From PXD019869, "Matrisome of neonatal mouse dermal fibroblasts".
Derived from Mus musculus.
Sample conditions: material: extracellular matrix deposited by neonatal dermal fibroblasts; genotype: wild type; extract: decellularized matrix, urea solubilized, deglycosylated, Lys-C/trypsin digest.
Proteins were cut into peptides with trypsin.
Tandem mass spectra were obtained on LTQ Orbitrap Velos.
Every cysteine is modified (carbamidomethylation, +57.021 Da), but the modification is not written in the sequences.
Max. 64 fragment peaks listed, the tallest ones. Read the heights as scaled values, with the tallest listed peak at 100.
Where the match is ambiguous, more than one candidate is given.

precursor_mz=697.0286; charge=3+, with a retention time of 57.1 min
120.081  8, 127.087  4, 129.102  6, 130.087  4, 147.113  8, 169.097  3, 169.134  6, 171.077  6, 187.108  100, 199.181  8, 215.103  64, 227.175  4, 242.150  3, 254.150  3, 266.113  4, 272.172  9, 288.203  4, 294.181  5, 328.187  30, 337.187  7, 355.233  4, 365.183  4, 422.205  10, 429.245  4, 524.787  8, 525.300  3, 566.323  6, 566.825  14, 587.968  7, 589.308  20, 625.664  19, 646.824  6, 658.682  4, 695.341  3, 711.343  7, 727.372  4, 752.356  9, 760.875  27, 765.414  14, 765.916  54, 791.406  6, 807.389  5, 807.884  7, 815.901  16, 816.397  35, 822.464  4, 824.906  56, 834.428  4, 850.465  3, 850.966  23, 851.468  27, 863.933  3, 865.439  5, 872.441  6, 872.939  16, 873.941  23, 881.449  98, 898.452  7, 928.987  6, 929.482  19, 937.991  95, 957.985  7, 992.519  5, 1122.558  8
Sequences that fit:
1. DVLLQVEDERRNAEQFK - 99%
Calculated monoisotopic mass: 2088.0600 Da; Protein: Myosin-9 (Myh9, Q8VDD5); Taxon: Mus musculus; Precursor neutral mass: 2088.064 Da; Order taken from the database: R10-E14
What each peak is: 147.11 is y1+ | 294.18 is y2+ | 524.79 is y8++ | 589.31 is y9++ | 646.82 is y10++ | 711.34 is y11++ | 760.88 is y12++ | 824.91 is y13++ | 881.45 is y14++ | 587.97 is y14+++ | 937.99 is y15++ | 625.66 is y15+++ | 658.68 is y16+++ | 215.10 is b2+ | 328.19 is b3+ | 834.43 is b14++ | 898.45 is b15++ | 129.10 is y1-H2O+ | 130.09 is y1-NH3+ | 815.90 is y13-H2O++ | 816.40 is y13-NH3++ | 872.44 is y14-H2O++ | 872.94 is y14-NH3++ | 928.99 is y15-H2O++ | 929.48 is y15-NH3++ | 187.11 is a2+ | 199.18 is int. LL-CO | 227.18 is int. LL | 242.15 is int. LQ | 355.23 is int. LLQ | 120.08 is imm. F